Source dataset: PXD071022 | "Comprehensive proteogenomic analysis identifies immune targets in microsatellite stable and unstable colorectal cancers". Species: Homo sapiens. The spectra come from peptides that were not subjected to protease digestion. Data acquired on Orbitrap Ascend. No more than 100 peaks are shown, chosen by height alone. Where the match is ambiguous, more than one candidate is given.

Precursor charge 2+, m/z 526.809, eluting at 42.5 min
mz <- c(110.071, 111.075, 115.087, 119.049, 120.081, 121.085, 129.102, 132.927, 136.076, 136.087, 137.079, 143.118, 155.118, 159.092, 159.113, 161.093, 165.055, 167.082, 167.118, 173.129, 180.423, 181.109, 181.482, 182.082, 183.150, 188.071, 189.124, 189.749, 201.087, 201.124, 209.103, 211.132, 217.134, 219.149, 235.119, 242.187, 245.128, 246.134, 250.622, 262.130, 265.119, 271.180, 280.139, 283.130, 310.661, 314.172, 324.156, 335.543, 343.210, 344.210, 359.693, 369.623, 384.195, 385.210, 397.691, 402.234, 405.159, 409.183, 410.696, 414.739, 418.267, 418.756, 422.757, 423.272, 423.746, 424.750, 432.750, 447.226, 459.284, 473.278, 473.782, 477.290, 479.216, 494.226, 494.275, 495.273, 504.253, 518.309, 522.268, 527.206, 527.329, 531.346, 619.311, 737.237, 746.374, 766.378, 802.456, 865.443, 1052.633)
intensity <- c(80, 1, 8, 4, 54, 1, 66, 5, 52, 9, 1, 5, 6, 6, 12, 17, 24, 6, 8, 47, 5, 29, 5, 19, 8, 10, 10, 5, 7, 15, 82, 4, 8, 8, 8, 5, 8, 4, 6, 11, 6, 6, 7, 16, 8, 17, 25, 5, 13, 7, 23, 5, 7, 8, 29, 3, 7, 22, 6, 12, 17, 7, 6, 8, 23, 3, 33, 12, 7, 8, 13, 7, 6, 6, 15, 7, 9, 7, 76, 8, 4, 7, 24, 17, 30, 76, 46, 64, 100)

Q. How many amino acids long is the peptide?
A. It has 10 residues.

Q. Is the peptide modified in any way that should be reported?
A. No modifications to list.

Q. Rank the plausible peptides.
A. HAAELIKTVA
P(correct): 0.98

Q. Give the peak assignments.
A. imm(H) at 110.071, imm(H)+i at 111.075, a2 at 181.109, y2 at 189.124, b2 at 209.103, b3-H2O at 262.130, b3 at 280.139, internal-AEL at 314.172, internal-AAEL at 385.210, b4 at 409.183, y4 at 418.267, y8^2 at 422.757, b8-H2O^2 at 423.746, b8^2 at 432.750, b9-H2O^2 at 473.278, a5 at 494.275, b5-H2O at 504.253, b5 at 522.268, y5 at 531.346

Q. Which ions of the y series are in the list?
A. y2, y4, y5 and y8.

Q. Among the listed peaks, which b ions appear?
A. b2, b3, b4, b5 and b8.

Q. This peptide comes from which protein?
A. Programmed cell death 6-interacting protein (PDCD6IP, Q8WUM4), residues 279 to 288.